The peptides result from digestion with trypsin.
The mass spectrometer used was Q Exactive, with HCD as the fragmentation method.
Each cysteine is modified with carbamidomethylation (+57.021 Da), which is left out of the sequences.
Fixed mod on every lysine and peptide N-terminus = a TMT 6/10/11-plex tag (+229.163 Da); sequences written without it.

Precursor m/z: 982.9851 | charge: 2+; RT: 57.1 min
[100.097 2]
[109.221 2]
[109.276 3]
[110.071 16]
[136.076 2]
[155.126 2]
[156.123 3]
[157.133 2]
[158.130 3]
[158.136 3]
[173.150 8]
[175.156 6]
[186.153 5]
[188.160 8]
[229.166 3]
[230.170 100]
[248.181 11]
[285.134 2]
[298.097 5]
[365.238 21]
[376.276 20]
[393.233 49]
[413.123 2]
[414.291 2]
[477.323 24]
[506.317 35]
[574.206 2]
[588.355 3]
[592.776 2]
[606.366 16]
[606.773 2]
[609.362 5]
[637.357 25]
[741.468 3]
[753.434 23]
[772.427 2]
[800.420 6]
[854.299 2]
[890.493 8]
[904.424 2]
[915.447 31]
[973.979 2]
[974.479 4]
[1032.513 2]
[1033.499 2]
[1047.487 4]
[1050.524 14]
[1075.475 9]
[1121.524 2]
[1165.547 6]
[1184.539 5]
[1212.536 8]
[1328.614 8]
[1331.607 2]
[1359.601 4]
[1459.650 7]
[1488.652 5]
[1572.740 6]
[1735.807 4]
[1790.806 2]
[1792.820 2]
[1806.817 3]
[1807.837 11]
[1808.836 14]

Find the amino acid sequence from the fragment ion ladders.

Precursor neutral mass is 1963.956 Da (m/z 982.9851, charge state 2+).

y fragments, read from the C-terminus, starting with one water and one proton (19.018):
y1 376.276: +357.258 = K(+229.16)
y2 477.323: +101.047 = T
y3 606.366: +129.043 = E
y4 753.434: +147.068 = F
y5 890.493: +137.059 = H
y6 1050.524: +160.031 = C(+57.02)
y7 1165.547: +115.023 = D
y8 1328.614: +163.067 = Y
y9 1459.650: +131.036 = M
y10 1572.740: +113.090 = L/I
What remains between the final y ion and the whole peptide (MH+)? 392.22 = Y with the terminal +229.16

The b series is read from the N-terminus and starts from a proton (1.007):
b1 393.233: +392.226 = Y with the terminal +229.16
b2 506.317: +113.084 = L/I
b3 637.357: +131.040 = M
b4 800.420: +163.063 = Y
b5 915.447: +115.027 = D
b6 1075.475: +160.028 = C(+57.02)
b7 1212.536: +137.061 = H
b8 1359.601: +147.065 = F
b9 1488.652: +129.051 = E
From the last b ion up to MH+ less water: 458.30 = a gap, perhaps K(+229.16) + T

Calculated mass 1963.958 Da; matched peptide YLMYDCHFETK. Note that the steps do not separate L from I.

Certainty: 99%
Marked peaks:
  110.071 imm. H
  136.076 imm. Y
  230.170 whole tag
  285.134 int HF
  298.097 int CH
  365.238 a1+
  376.276 y1+
  393.233 b1+
  413.123 int DCH
  477.323 y2+
  506.317 b2+
  574.206 int CHFE
  588.355 y3-H2O+
  606.366 y3+
  606.773 b7++
  609.362 a3+
  637.357 b3+
  753.434 y4+
  772.427 a4+
  800.420 b4+
  890.493 y5+
  915.447 b5+
  973.979 parent-H2O++
  974.479 parent-NH3++
  1032.513 y6-H2O+
  1033.499 y6-NH3+
  1047.487 a6+
  1050.524 y6+
  1075.475 b6+
  1165.547 y7+
  1184.539 a7+
  1212.536 b7+
  1328.614 y8+
  1331.607 a8+
  1359.601 b8+
  1459.650 y9+
  1488.652 b9+
  1572.740 y10+